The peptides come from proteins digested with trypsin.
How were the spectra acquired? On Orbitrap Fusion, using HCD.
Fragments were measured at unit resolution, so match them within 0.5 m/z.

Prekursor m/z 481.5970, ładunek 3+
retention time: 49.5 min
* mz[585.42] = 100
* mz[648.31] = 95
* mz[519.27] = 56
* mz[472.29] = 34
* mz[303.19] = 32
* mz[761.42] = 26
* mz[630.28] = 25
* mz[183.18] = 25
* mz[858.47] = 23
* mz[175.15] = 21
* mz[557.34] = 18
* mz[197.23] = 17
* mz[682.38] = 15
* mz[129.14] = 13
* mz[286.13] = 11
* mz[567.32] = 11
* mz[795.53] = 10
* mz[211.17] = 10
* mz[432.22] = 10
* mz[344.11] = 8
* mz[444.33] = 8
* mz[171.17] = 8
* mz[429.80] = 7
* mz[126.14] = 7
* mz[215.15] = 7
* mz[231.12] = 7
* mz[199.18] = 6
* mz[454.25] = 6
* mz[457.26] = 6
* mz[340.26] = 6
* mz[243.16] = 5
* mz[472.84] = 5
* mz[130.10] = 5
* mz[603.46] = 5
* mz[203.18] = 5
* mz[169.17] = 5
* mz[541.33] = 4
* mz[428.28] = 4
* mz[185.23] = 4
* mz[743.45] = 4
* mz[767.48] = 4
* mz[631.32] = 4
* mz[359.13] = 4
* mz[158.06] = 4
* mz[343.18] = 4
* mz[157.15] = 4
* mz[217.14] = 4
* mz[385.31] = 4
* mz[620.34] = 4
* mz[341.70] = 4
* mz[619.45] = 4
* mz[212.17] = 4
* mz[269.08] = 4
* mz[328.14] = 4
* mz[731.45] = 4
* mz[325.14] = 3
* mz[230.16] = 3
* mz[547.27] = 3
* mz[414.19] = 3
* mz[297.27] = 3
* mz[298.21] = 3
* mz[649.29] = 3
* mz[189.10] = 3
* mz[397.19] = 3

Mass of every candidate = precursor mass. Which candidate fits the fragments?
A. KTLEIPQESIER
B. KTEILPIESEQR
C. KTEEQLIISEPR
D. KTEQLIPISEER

B, i.e. KTEILPIESEQR. How many b and y ions match? 10 for A, 16 for B, 4 for C and 4 for D.

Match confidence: 99%
Assigned peaks: b5 at 585.42 | y5 at 648.31 | y4 at 519.27 | b4 at 472.29 | y2 at 303.19 | y6 at 761.42 | y5-18 at 630.28 | y7 at 858.47 | y1 at 175.15 | a5 at 557.34 | b6 at 682.38 | y2-17 at 286.13 | b5-18 at 567.32 | b7 at 795.53 | y3 at 432.22 | a4 at 444.33 | y7^2+ at 429.80 | b3 at 359.13 | y1-17 at 158.06 | y1-18 at 157.15 | b6^2+ at 341.70 | b2 at 230.16 | y3-18 at 414.19 | y5 isotope at 649.29